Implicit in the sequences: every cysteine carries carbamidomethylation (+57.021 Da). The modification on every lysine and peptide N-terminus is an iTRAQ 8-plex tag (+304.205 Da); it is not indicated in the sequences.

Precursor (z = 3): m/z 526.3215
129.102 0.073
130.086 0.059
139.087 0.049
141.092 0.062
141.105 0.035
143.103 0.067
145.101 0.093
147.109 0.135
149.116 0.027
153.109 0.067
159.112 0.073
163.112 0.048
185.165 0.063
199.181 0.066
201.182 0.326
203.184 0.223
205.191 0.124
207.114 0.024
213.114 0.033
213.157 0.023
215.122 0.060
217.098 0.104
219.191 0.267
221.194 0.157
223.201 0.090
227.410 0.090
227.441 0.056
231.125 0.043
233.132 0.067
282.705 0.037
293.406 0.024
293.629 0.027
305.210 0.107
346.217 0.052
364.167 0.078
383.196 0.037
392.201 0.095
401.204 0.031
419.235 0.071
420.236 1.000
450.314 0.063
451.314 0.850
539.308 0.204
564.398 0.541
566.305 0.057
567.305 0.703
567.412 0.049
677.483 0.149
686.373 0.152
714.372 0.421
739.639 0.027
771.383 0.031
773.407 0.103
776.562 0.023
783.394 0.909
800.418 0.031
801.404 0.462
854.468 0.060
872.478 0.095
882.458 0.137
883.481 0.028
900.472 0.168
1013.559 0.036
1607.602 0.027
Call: DFFSVILK
Confidence in the match: 99%
Modified residues: only the fixed ones
Precursor error: -3.7 ppm
Matched intensity: 65%
Backbone bonds with an ion: 7 of 7
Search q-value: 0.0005
Neutral mass: 1575.943 Da
Residues the ladder does not order: none
Peak identities: 185.165 = int(VI-28); 213.157 = int(VI); 282.705 = y2(2+); 305.210 = tag ion; 420.236 = b1; 451.314 = y1; 539.308 = a2; 564.398 = y2; 567.305 = b2; 677.483 = y3; 686.373 = a3; 714.372 = b3; 773.407 = a4; 783.394 = b4-18; 801.404 = b4; 872.478 = a5; 882.458 = b5-18; 900.472 = b5; 1013.559 = b6

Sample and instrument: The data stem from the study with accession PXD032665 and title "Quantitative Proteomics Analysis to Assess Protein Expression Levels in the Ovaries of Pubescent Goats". The sample originates from Capra hircus. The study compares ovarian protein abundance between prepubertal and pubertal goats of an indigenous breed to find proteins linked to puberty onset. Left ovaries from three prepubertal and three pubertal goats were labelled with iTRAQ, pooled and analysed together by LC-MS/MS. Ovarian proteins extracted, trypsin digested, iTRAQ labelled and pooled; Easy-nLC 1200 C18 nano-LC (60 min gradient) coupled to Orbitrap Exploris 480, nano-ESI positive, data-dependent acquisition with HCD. The proteins were cleaved with trypsin.